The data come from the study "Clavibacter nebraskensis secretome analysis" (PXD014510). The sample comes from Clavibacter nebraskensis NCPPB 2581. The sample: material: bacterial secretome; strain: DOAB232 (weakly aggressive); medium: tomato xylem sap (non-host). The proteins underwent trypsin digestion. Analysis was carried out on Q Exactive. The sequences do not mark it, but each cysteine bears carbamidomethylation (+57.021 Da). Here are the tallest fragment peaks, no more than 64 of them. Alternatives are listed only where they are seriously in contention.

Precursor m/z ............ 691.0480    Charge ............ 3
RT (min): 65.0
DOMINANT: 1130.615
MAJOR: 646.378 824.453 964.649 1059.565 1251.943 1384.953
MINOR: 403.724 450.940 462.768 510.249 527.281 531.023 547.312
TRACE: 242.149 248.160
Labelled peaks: y10 at 1059.565; b8-H2O at 824.453; y6 at 646.378; b5 at 527.281; y5 at 547.312; b5-NH3 at 510.249; b2 at 242.149; y2 at 248.160
Ranked matches:
#1 IQGDIITTVAGQDLVDALTK (90%)
PTMs: none
Calculated mass: 2070.1208 Da
Error: +0.6 ppm
Cleavages seen: 6 of 19
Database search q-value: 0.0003
Species: Clavibacter nebraskensis
Observed mass: 2070.122 Da
Order not shown by the fragments: I1-Q2, G3-I5, I6-A10, G11-L14, D16-L18, T19-K20